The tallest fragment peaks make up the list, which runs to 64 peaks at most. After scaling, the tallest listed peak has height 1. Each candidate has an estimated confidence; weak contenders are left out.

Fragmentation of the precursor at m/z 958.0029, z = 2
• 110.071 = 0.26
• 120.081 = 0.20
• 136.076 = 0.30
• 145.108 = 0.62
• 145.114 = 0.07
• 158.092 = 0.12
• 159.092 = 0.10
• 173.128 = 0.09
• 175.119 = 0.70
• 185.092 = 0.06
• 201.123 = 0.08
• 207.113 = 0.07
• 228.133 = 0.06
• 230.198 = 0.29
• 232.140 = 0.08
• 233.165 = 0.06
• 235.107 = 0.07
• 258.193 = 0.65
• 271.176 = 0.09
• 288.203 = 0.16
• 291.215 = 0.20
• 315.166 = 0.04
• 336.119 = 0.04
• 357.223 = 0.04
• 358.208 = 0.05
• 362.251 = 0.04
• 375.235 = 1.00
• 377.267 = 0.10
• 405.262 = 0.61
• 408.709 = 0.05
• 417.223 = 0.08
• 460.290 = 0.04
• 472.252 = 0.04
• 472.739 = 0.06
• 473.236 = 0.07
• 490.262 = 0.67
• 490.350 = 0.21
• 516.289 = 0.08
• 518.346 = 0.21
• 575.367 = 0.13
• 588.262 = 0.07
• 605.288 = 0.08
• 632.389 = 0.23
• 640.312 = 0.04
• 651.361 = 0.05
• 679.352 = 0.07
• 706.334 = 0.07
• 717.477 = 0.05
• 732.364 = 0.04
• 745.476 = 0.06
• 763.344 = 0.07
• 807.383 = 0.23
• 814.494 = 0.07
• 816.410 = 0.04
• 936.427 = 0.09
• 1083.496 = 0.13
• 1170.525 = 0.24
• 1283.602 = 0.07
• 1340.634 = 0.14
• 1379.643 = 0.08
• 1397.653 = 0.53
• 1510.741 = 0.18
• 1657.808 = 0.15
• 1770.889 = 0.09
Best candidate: [+144.1021]-LFIGGLSFETTDDSLR
Probability: 99%
Mass error: +2.9 ppm; Share of listed intensity explained: 82%; Neutral mass: 1913.991 Da
Peak annotations: imm F = 120.081, cleaved tag = 145.108, y1-17 = 158.092, internal LS-28 = 173.128, y1 = 175.119, internal LS = 201.123, internal SF-28 = 207.113, internal IGG = 228.133, a1 = 230.198, internal SF = 235.107, b1 = 258.193, y2-17 = 271.176, y2 = 288.203, internal GGLS = 315.166, y3-18 = 357.223, y3-17 = 358.208, y3 = 375.235, a2 = 377.267, b2 = 405.262, y4-18 = 472.252, y4-17 = 473.236, y4 = 490.262, a3 = 490.350, b3 = 518.346, b4 = 575.367, y5-17 = 588.262, y5 = 605.288, b5 = 632.389, y6 = 706.334, a6 = 717.477, b6 = 745.476, y7 = 807.383, b7-18 = 814.494, y8 = 936.427, y9 = 1083.496, y10 = 1170.525, y11 = 1283.602, y12 = 1340.634, y13-18 = 1379.643, y13 = 1397.653, y14 = 1510.741, y15 = 1657.808

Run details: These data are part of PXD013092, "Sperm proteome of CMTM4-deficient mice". The sample was taken from Mus musculus. Conditions of this sample: material: sperm; itraq mix: Cmtm4 knockout and wild type. Digestion of the proteins employed trypsin. The peptides were measured on Q Exactive.